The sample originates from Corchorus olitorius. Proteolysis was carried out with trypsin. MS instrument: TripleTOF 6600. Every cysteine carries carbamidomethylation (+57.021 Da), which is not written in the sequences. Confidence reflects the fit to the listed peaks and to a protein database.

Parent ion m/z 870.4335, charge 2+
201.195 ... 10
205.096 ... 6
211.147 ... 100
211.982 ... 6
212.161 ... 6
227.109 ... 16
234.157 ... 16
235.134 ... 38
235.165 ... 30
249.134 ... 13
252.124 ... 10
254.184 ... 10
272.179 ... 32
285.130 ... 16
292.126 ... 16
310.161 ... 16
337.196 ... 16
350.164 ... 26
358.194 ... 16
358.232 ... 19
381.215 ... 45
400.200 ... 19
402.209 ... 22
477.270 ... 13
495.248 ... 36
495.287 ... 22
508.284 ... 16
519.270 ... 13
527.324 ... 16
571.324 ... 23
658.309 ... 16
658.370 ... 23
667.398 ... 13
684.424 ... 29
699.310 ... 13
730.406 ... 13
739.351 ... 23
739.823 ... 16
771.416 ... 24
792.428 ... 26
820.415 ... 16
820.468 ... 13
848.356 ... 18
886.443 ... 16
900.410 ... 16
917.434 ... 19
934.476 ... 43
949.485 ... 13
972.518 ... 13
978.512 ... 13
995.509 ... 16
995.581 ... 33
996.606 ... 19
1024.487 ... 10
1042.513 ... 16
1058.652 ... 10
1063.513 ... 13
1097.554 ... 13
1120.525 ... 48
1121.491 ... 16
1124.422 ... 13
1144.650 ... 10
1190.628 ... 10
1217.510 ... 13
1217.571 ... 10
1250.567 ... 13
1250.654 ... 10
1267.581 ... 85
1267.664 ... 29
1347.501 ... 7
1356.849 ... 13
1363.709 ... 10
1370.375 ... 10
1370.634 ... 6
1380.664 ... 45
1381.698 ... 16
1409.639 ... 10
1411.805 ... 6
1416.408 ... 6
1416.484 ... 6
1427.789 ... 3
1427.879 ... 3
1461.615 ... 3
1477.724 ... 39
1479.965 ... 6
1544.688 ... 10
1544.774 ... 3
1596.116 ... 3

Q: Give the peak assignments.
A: y3 +FSK at 381.215 | y4 +N at 495.248 | y5 +Y at 658.309 | y6 +L at 771.416 | y7 +Y at 934.476 | y8 +E at 1063.513 | y9 +G at 1120.525 | y10 +F at 1267.581 | y11 +L at 1380.664 | y12 +P at 1477.724 | y12 2+ at 739.351 | y7-NH3 at 917.434 | y10-NH3 at 1250.567 | y11-NH3 at 1363.709 | a2 at 235.134

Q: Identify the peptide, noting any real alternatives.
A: YVPLFGEYLYNFSK (prob. 99%)

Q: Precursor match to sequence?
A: The calculated m/z comes out at 870.4376, for an error of -4.7 ppm.

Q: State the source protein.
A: Aldo/keto reductase (COLO4_15882, A0A1R3JL13), residues 203 to 216.

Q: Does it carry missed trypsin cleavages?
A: No.